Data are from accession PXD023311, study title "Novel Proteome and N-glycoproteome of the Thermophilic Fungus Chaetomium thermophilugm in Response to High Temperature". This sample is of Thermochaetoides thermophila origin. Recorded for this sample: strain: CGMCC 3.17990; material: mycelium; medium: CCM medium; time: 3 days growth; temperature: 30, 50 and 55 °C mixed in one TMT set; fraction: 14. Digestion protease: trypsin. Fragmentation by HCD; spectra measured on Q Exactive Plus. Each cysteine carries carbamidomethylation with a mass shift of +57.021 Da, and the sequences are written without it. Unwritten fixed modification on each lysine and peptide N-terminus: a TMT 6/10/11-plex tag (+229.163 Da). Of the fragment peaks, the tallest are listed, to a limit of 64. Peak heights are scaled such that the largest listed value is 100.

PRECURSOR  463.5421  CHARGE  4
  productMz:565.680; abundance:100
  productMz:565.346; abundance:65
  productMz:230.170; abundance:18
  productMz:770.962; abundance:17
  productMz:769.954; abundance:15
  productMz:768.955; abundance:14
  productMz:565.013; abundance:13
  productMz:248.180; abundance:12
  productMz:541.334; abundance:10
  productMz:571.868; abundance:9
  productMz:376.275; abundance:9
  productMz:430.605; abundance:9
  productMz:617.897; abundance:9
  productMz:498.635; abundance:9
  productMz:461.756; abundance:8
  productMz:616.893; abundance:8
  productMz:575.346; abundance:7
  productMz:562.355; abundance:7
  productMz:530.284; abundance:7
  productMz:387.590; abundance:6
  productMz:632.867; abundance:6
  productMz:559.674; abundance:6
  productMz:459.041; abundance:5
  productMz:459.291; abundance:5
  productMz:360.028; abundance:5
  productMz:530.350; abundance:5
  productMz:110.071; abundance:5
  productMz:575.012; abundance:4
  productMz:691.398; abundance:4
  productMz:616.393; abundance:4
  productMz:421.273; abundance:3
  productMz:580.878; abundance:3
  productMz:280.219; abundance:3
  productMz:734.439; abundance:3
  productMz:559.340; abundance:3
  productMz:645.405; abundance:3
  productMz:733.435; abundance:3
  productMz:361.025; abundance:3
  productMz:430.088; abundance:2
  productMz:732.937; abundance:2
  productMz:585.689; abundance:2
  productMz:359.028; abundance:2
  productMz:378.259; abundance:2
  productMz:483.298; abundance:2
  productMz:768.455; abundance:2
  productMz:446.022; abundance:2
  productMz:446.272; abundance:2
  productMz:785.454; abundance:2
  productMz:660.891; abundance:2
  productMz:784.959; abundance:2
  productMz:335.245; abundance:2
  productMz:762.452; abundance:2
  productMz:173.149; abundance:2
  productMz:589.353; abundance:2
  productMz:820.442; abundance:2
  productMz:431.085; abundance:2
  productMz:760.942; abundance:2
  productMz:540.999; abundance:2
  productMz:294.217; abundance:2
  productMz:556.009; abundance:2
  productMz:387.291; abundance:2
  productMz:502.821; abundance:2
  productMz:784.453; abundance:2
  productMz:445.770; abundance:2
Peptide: KSKEEWK 0.99
Modifications: only the fixed ones; Formula: C74[13C]16H147N15[15N]4O21; Theoretical neutral mass: 1850.1437 Da; Precursor error: -2.4 ppm; Explained intensity: 17%; From protein: Large ribosomal subunit protein uL18 (HT_0063640, G0SEG2); Neutral mass: 1850.139 Da
Fragment annotation:
  productMz:565.680; abundance:100; id:unassigned
  productMz:565.346; abundance:65; id:unassigned
  productMz:230.170; abundance:18; id:tag ion
  productMz:770.962; abundance:17; id:unassigned
  productMz:769.954; abundance:15; id:unassigned
  productMz:768.955; abundance:14; id:unassigned
  productMz:565.013; abundance:13; id:unassigned
  productMz:248.180; abundance:12; id:unassigned
  productMz:541.334; abundance:10; id:unassigned
  productMz:571.868; abundance:9; id:unassigned
  productMz:376.275; abundance:9; id:y1
  productMz:430.605; abundance:9; id:b5³⁺
  productMz:617.897; abundance:9; id:unassigned
  productMz:498.635; abundance:9; id:unassigned
  productMz:461.756; abundance:8; id:unassigned
  productMz:616.893; abundance:8; id:unassigned
  productMz:575.346; abundance:7; id:unassigned
  productMz:562.355; abundance:7; id:y2
  productMz:530.284; abundance:7; id:unassigned
  productMz:387.590; abundance:6; id:b4³⁺
  productMz:632.867; abundance:6; id:y6²⁺
  productMz:559.674; abundance:6; id:unassigned
  productMz:459.041; abundance:5; id:parent-H2O⁴⁺
  productMz:459.291; abundance:5; id:parent-NH3⁴⁺
  productMz:360.028; abundance:5; id:unassigned
  productMz:530.350; abundance:5; id:unassigned
  productMz:110.071; abundance:5; id:unassigned
  productMz:575.012; abundance:4; id:unassigned
  productMz:691.398; abundance:4; id:y3
  productMz:616.393; abundance:4; id:unassigned
  productMz:421.273; abundance:3; id:unassigned
  productMz:580.878; abundance:3; id:b4²⁺
  productMz:280.219; abundance:3; id:unassigned
  productMz:734.439; abundance:3; id:unassigned
  productMz:559.340; abundance:3; id:unassigned
  productMz:645.405; abundance:3; id:b5²⁺
  productMz:733.435; abundance:3; id:unassigned
  productMz:361.025; abundance:3; id:unassigned
  productMz:430.088; abundance:2; id:unassigned
  productMz:732.937; abundance:2; id:unassigned
  productMz:585.689; abundance:2; id:unassigned
  productMz:359.028; abundance:2; id:unassigned
  productMz:378.259; abundance:2; id:unassigned
  productMz:483.298; abundance:2; id:unassigned
  productMz:768.455; abundance:2; id:unassigned
  productMz:446.022; abundance:2; id:unassigned
  productMz:446.272; abundance:2; id:unassigned
  productMz:785.454; abundance:2; id:unassigned
  productMz:660.891; abundance:2; id:unassigned
  productMz:784.959; abundance:2; id:unassigned
  productMz:335.245; abundance:2; id:unassigned
  productMz:762.452; abundance:2; id:unassigned
  productMz:173.149; abundance:2; id:unassigned
  productMz:589.353; abundance:2; id:y5²⁺
  productMz:820.442; abundance:2; id:y4
  productMz:431.085; abundance:2; id:unassigned
  productMz:760.942; abundance:2; id:unassigned
  productMz:540.999; abundance:2; id:unassigned
  productMz:294.217; abundance:2; id:b1²⁺
  productMz:556.009; abundance:2; id:unassigned
  productMz:387.291; abundance:2; id:unassigned
  productMz:502.821; abundance:2; id:unassigned
  productMz:784.453; abundance:2; id:unassigned
  productMz:445.770; abundance:2; id:unassigned